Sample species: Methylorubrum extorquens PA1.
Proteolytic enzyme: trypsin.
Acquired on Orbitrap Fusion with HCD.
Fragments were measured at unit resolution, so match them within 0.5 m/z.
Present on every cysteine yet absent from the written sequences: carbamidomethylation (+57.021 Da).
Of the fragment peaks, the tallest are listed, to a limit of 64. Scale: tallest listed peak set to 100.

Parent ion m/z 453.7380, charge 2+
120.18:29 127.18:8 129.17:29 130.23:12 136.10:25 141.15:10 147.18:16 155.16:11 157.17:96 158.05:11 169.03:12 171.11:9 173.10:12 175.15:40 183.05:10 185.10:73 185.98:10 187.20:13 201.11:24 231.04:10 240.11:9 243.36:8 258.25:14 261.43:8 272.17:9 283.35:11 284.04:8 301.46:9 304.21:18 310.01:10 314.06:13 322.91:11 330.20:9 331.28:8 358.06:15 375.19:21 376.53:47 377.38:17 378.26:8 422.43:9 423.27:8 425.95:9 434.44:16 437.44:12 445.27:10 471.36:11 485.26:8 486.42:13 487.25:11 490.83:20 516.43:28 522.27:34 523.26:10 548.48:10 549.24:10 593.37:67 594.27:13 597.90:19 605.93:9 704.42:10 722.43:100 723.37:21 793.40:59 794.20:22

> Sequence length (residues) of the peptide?
Number of residues: 8.

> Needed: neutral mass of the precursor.
Computed: 905.461 Da. Method: (m/z − 1.00728) × 2.

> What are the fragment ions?
y1 = 175.15; y2 = 304.21; y3 = 375.19; y4 = 522.27; y5 = 593.37; y6 = 722.43; y7 = 793.40; b2 = 185.10; b3 = 314.06; a2 = 157.17; Imm-F = 120.18; y4 iso1 = 523.26; y5 iso1 = 594.27; y6 iso1 = 723.37; y7 iso1 = 794.20

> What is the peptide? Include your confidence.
{"IAEAFAER": "firm"}

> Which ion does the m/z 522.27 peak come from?
What appears at m/z 522.27 is y4, namely the last 4 residues (FAER), charge 1+.

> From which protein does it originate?
Methionine synthase (metH, A0AAX3WM97), residues 1110 to 1117 (shared; other genes: 1).

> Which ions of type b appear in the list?
b2 and b3.

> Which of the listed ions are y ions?
y1, y2, y3, y4, y5, y6 and y7.